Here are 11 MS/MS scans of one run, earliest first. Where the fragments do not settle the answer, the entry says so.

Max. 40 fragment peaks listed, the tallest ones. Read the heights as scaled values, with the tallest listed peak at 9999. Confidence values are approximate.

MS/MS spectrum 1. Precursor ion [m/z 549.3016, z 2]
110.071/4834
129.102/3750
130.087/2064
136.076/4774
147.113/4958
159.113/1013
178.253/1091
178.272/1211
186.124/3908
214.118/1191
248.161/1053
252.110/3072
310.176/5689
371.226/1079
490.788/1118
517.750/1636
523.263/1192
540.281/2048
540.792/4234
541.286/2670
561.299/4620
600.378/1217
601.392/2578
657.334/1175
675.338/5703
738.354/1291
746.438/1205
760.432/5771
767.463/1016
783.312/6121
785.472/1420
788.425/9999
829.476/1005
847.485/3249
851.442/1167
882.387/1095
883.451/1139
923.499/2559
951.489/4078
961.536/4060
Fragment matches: none made
Potential peptides: not identified

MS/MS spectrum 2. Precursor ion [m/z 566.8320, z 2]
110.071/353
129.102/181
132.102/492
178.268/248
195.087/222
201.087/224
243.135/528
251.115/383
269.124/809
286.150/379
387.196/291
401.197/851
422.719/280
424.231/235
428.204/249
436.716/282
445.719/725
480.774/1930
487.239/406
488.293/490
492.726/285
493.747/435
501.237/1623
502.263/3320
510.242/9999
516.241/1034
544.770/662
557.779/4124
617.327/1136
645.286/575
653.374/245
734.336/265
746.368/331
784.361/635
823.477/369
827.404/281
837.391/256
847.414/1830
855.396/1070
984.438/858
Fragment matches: none made
Potential peptides: no confident match
A peptide near this m/z would explain some peaks: ERTEERAEL (2+), giving y1 132.102, b2 286.150, b3 387.196, b4 516.241, y5 617.327, b5 645.286, y6 746.368, y7 847.414

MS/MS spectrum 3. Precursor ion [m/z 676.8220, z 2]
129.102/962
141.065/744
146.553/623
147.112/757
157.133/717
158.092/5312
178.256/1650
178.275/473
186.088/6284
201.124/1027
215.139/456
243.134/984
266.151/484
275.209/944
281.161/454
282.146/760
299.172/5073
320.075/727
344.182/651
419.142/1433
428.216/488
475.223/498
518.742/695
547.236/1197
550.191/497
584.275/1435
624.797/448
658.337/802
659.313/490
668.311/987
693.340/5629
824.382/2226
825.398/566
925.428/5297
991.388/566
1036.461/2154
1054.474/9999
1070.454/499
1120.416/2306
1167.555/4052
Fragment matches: none made
Potential peptides: no peptide assigned

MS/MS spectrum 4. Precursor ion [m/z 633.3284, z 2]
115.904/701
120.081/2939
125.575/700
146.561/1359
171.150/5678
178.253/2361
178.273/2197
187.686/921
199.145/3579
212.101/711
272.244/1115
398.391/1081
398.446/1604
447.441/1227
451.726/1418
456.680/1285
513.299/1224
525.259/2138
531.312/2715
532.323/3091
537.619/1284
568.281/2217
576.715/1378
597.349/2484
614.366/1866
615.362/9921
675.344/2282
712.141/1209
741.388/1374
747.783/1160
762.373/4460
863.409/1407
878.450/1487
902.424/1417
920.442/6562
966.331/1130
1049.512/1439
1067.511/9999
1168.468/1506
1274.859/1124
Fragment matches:
120.081	immonium F
171.150	a2
199.145	b2
451.726	y9-H2O²⁺
525.259	y10-H2O²⁺
675.344	y6
762.373	y7
863.409	y8
902.424	y9-H2O
920.442	y9
1049.512	y10-H2O
1067.511	y10
Potential peptides:
  VVFGTSGSEVQR - 0.90

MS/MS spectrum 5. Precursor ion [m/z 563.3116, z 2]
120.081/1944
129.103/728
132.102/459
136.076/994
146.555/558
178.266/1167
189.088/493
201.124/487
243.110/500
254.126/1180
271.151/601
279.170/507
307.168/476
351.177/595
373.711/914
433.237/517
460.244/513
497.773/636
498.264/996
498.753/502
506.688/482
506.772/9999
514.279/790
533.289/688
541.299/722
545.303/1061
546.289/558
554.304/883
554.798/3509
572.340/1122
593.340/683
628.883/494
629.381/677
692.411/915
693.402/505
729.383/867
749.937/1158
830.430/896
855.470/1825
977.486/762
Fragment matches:
120.081	immonium F
132.102	y1
136.076	immonium Y
254.126	b2-NH3
271.151	b2
279.170	y2
373.711	b6²⁺
497.773	b8²⁺
533.289	b4
554.304	precursor-H2O²⁺
554.798	precursor-NH3²⁺
593.340	y5
692.411	y6
729.383	b6-NH3
830.430	b7-NH3
855.470	y7
977.486	b8-NH3
Potential peptides:
  NRYVGRTFI - 0.98

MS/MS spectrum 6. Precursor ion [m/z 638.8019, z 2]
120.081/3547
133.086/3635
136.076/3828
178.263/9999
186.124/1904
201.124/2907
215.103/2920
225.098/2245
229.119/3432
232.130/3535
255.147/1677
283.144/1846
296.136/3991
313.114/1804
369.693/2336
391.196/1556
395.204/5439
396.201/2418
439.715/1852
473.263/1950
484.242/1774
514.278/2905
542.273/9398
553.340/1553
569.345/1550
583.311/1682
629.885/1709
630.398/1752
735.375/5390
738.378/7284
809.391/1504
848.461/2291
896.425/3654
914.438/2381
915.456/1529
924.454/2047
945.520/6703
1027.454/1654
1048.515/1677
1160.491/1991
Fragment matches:
120.081	immonium F
215.103	y2-NH3
225.098	b2
232.130	y2
296.136	b3
395.204	b4
514.278	a5
542.273	b5
809.391	b8-H2O
896.425	b9-H2O
914.438	b9
Potential peptides:
  SHAVFPTSSMNV - 0.98

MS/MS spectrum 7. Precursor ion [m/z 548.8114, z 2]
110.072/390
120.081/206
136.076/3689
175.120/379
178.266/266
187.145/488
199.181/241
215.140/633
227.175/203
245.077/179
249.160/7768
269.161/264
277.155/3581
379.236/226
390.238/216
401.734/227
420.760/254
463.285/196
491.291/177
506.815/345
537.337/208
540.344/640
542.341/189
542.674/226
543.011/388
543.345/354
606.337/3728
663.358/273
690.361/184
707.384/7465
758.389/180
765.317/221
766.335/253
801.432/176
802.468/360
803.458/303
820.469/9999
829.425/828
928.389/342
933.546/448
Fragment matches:
120.081	immonium F
136.076	immonium Y
175.120	y1
187.145	IT-CO internal
199.181	II-CO internal
215.140	IT internal
227.175	II internal
249.160	a2
277.155	b2
390.238	b3
401.734	y8-H2O²⁺
491.291	b4
606.337	y6
690.361	y7-NH3
707.384	y7
820.469	y8
933.546	y9
Potential peptides:
  YIITGGGFLR - 0.95

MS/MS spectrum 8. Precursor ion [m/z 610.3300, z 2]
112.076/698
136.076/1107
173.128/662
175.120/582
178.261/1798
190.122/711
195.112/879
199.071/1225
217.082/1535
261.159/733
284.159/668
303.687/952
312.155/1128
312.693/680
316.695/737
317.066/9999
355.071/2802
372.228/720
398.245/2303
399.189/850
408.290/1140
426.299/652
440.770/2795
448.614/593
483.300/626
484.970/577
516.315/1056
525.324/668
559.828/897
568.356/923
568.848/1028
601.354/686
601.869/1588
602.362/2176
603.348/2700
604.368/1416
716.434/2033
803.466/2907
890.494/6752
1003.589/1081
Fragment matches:
175.120	y1
199.071	b2-H2O
217.082	b2
312.155	b3-H2O
399.189	b4-H2O
516.315	y4
603.348	y5
716.434	y6
803.466	y7
890.494	y8
1003.589	y9
Potential peptides:
  ESISSLSELVR - 0.99

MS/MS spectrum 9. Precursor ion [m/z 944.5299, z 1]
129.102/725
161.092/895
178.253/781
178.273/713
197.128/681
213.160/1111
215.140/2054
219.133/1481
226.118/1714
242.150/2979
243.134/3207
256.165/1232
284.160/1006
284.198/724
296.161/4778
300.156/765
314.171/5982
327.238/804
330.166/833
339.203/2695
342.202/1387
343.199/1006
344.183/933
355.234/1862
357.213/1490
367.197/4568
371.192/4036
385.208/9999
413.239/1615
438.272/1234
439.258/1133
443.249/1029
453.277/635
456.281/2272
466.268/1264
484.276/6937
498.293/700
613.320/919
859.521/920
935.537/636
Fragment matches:
213.160	VI internal
215.140	a2
219.133	y2
242.150	AAV internal
243.134	b2
256.165	IAA internal
284.198	AVI internal
314.171	b3
330.166	y3-H2O
342.202	VIE internal
344.183	IET internal
355.234	IAAV internal
357.213	a4
367.197	b4-H2O
385.208	b4
413.239	AVIE internal
443.249	y4-H2O
456.281	a5
466.268	b5-H2O
484.276	b5
Potential peptides:
  EIAAVIETV - 0.95

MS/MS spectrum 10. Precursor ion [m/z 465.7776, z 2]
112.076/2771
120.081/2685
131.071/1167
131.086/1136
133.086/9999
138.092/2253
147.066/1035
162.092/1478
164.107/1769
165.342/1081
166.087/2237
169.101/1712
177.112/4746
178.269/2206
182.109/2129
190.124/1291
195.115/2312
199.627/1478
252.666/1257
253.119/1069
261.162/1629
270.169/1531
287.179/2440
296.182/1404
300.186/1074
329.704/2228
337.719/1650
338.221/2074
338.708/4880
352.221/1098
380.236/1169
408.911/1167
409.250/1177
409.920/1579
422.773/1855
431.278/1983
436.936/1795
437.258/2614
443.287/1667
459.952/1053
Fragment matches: none made
Potential peptides: unassigned

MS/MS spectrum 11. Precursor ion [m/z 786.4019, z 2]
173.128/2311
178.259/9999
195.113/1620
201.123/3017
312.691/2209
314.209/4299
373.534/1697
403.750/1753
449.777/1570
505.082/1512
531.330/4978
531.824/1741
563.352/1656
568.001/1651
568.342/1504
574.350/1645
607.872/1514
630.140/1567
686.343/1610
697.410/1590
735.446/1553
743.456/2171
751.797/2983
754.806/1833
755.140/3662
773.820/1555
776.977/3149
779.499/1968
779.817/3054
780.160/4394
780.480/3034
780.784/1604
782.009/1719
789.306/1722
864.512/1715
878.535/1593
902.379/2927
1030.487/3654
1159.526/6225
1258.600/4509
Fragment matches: none made
Potential peptides: unidentified

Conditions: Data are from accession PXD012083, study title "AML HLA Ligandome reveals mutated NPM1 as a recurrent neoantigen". Organism(s): Homo sapiens. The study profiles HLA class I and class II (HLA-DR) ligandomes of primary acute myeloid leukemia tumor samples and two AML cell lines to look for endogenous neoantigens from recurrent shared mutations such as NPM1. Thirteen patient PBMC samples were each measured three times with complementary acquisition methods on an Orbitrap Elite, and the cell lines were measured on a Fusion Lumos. Conditions of this sample: clinical group: acute myeloid leukemia; extract: HLA-bound peptides (immunoprecipitation). These are peptides measured without any protease digest. The technique used to fragment the peptides was HCD.